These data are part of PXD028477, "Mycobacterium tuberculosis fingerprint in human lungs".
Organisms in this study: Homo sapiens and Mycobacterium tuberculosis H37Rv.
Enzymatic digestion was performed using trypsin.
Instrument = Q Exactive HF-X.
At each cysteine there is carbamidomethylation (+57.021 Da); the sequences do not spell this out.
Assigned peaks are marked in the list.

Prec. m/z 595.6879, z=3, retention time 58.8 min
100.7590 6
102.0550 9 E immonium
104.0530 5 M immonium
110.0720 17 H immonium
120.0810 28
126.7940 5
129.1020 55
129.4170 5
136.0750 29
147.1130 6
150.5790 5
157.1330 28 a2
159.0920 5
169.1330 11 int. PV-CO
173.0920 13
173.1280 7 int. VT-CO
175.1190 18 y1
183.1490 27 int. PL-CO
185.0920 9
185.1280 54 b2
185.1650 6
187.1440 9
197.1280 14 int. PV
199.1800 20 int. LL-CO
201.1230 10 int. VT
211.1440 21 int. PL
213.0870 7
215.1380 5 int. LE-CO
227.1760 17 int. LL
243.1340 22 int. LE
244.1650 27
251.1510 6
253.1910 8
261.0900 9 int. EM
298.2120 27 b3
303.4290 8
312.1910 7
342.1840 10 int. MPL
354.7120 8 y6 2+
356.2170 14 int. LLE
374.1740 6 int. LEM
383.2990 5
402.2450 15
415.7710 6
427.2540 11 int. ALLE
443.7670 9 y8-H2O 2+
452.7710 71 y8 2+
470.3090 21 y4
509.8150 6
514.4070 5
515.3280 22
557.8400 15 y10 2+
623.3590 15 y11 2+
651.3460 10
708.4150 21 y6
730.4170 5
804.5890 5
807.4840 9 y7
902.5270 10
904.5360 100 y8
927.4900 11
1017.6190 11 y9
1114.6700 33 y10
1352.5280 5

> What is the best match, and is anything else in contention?
1) IALLEMPLPVTHPVVR, 0.99

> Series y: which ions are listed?
y1, y4, y6, y7, y8, y9, y10 and y11.

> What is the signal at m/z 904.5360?
The ion y8 gives the peak at m/z 904.5360; it corresponds to the last 8 residues (PVTHPVVR), charge 1+.

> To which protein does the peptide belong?
Alpha-2-macroglobulin (A2M, Q7SIH1, Bos taurus), residues 1144 to 1159.